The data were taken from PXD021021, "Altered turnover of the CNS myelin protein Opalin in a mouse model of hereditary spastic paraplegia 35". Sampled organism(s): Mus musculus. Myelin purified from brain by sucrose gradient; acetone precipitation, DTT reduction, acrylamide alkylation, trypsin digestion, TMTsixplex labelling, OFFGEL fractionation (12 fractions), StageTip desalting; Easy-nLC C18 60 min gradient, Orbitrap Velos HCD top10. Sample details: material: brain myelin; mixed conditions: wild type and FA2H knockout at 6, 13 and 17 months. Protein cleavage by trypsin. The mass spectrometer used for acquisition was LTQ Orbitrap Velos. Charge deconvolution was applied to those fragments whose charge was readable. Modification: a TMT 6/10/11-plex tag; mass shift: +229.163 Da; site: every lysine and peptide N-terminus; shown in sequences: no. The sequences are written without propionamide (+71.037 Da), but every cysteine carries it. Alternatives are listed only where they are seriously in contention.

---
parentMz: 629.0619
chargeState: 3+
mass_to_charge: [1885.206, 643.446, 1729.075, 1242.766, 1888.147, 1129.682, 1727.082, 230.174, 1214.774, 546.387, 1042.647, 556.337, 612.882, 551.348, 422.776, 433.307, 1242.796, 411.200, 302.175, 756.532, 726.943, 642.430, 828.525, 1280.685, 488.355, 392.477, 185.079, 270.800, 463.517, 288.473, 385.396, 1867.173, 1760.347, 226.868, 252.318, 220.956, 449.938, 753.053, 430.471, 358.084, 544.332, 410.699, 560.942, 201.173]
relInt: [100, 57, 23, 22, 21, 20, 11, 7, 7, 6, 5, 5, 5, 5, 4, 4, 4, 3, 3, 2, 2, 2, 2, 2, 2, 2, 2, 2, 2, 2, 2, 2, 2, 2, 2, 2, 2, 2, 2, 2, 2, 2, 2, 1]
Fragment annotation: y2 +GK (433.307), y3 +L (546.387), y4 +P (643.446), y5 +L (756.532), b4(2+) (422.776), b6 +PT (1042.647), b7 +S (1129.682), b8 +L (1242.766), b7-H2O(2+) (556.337), b8-H2O(2+) (612.882), a8 (1214.774), parent (1885.206), int TSL (302.175), cleaved tag (230.174)
Peptide call: EKAGPTSLPLGK, 99%
Modified residues: only the fixed ones | Elemental formula: C77[13C]12H152N17[15N]3O23 | Calculated mass: 1884.1653 Da | Backbone bonds with an ion: 6 of 11 | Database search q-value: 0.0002 | Species: Mus musculus | Measured neutral mass: 1884.164 Da | Residues whose order the peaks leave open: E1-G4, P5-T6, G11-K12